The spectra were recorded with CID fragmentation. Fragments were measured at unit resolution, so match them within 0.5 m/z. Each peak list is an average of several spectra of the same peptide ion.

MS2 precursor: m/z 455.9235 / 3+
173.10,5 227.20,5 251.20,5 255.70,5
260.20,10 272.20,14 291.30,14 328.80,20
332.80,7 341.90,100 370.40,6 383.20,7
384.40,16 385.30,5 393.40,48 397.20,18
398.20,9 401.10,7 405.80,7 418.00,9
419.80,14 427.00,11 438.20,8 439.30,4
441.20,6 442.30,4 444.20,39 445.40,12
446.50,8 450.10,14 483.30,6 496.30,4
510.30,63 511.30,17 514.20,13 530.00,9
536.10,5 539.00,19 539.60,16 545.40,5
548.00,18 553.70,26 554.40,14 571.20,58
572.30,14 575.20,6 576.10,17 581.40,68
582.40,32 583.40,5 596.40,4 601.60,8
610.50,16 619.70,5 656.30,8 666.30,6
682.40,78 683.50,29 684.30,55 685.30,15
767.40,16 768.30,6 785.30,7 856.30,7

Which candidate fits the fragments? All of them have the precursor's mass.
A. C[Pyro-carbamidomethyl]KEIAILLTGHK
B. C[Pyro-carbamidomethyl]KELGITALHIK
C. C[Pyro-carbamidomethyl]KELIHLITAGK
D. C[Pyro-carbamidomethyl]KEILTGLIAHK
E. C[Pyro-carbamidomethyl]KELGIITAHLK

C[Pyro-carbamidomethyl]KELGITALHIK, candidate B.

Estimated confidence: high, 99%
Ion assignments:
341.90: y6++
682.40: y6+
581.40: y5+
510.30: y4+
571.20: b5+
684.30: b6+
393.40: b7++
582.40: y5+ 13C
683.50: y6+ 13C
553.70: b10++
548.00: y10++
397.20: y3+
511.30: y4+ 13C
610.50: b11++
384.40: b7-H2O++
685.30: b6+ 13C
419.80: b8-H2O++
450.10: p-H2O+++
572.30: b5+ 13C
272.20: b2+
291.30: y5++
514.20: b4+
427.00: y8++
260.20: y2+
856.30: b8+
785.30: b7+
401.10: b3+
383.20: b3-H2O+
666.30: b6-H2O+
483.30: y9++
255.70: y4++